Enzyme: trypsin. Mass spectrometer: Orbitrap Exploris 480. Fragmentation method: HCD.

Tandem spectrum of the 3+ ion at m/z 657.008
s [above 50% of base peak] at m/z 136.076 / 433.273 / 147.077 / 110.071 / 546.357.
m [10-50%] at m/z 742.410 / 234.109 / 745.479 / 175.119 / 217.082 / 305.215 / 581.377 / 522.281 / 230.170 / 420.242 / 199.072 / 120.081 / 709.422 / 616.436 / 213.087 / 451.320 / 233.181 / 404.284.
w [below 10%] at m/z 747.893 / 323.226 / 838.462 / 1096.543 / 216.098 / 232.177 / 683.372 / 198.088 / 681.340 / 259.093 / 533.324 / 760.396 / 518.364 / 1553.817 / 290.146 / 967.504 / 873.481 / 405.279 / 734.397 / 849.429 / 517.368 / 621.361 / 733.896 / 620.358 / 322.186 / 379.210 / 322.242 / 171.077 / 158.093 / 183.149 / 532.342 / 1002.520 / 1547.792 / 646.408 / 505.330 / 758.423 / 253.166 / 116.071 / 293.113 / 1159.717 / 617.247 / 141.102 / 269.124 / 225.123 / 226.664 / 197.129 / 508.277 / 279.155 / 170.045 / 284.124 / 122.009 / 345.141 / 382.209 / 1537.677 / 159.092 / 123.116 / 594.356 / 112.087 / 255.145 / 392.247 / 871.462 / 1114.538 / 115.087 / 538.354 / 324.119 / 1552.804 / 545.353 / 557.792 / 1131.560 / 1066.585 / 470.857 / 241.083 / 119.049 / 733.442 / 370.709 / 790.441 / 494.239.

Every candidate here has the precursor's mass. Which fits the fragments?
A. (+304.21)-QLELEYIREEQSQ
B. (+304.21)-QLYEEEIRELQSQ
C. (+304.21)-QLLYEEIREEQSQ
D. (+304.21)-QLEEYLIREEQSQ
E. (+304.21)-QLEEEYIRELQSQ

Answer: B
Compare the matched b and y ions: 4 for A, 14 for B, 4 for C, 6 for D and 9 for E.

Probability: 99%
Labelled peaks: 112.09 immonium R-NH3, 136.08 immonium Y, 147.08 y1, 216.10 y2-H2O, 217.08 y2-NH3, 234.11 y2, 241.08 int(EE-H2O), 259.09 int(EE), 293.11 int(YE), 305.22 tag ion, 345.14 y3-NH3, 405.28 a1, 433.27 b1, 518.36 a2, 546.36 b2, 683.37 b8++, 709.42 b3, 747.89 b9++, 760.40 y6, 838.46 b4, 873.48 y7, 967.50 b5, 1002.52 y8, 1096.54 b6, 1114.54 y9-NH3, 1131.56 y9